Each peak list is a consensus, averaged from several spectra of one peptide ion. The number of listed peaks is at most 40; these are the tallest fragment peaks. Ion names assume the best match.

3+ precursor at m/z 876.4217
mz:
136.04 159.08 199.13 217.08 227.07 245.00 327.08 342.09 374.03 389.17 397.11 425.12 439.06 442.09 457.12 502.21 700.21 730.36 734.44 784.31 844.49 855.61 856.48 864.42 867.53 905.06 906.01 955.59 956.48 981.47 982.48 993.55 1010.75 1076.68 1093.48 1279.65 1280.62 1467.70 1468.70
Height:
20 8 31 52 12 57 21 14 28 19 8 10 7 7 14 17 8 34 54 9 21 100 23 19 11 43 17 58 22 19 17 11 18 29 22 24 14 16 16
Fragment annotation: 855.61 (y15^2), 955.59 (y17^2), 245.00 (b2), 734.44 (y13^2), 217.08 (a2), 905.06 (y16^2), 730.36 (y6), 374.03 (b3), 1279.65 (y11), 1093.48 (y9), 389.17 (y3), 502.21 (y4), 1467.70 (y13), 1468.70 (y13 13C), 1280.62 (y11 13C), 457.12 (b4-H2O), 227.07 (b2-H2O), 700.21 (b6-H2O)
Peptide: DEETN(+0.98)QTVIEGMGELHLDIIVDR [possible, 55%]; else DEETNQ(+0.98)TVIEGMGELHLDIIVDR [possible, 45%]

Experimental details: The sample material stems from Zea mays. Ions fragmented via HCD. Fragment m/z values are accurate only to about 0.5.